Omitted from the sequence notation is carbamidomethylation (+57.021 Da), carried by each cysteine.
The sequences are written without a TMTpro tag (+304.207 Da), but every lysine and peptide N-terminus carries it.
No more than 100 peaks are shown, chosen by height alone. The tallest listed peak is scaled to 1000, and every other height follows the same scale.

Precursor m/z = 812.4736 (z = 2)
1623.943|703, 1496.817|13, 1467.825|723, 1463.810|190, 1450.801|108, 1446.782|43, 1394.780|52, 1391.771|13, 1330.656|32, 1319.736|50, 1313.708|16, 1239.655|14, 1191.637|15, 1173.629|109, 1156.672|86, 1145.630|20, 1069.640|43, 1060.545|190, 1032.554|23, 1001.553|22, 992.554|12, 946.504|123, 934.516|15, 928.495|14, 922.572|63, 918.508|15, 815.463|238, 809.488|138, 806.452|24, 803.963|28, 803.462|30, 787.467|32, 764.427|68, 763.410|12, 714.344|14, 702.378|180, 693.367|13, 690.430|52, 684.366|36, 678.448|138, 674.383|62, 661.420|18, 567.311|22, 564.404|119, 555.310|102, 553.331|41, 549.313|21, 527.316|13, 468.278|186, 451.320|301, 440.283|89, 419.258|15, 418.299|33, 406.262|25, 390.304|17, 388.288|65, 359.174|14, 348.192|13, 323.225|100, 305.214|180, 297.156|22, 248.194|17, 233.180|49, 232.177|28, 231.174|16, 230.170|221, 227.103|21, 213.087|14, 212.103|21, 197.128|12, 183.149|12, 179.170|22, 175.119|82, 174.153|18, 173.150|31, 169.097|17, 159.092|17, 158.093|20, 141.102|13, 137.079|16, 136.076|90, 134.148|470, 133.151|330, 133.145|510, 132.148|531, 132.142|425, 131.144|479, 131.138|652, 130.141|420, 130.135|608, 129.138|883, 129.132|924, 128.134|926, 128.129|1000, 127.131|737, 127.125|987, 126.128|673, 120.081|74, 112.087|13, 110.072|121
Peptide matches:
#1 YSFLMNLK, probability 0.99
Mods: only the fixed ones
Molecular formula: C64[13C]14H124N12[15N]4O18S
Monoisotopic mass: 1622.9351 Da
Error: -1.5 ppm
Bonds covered: 7 of 7
Species: Python bivittatus
Stretches of unproven order: none
Matched peaks: imm(F) 120.081 | tag reporter 126.128 | tag reporter 127.125 | tag reporter 127.131 | tag reporter 128.129 | tag reporter 128.134 | tag reporter 129.132 | tag reporter 129.138 | tag reporter 130.135 | tag reporter 130.141 | tag reporter 131.138 | tag reporter 131.144 | tag reporter 132.142 | tag reporter 132.148 | tag reporter 133.145 | tag reporter 133.151 | tag reporter 134.148 | imm(Y) 136.076 | imm(Y) iso1 137.079 | intact tag 305.214 | int SFL 348.192 | int LMN 359.174 | a1 440.283 | y1 451.320 | b1 468.278 | a2 527.316 | b2 555.310 | y2 564.404 | y3-NH3 661.420 | a3 674.383 | y3 678.448 | b3-H2O 684.366 | b3 702.378 | a4 787.467 | prec-H2O(2+) 803.462 | prec-H2O(2+) iso1 803.963 | y4 809.488 | b4 815.463 | a5 918.508 | y5 922.572 | b5-H2O 928.495 | b5 946.504 | a6 1032.554 | b6 1060.545 | y6 1069.640 | a7 1145.630 | y7 1156.672 | b7 1173.629 | prec 1623.943

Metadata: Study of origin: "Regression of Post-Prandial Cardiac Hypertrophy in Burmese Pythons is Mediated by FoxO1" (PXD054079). Sample organism: Python bivittatus. Conditions of this sample: material: heart ventricle tissue; mixed: pooled feeding timepoints (TMT multiplex). The protein sample was treated with trypsin for digestion. Acquisition was done on Q Exactive HF-X. Multiply charged fragments may be listed at their singly charged m/z, since the data were charge-deconvoluted.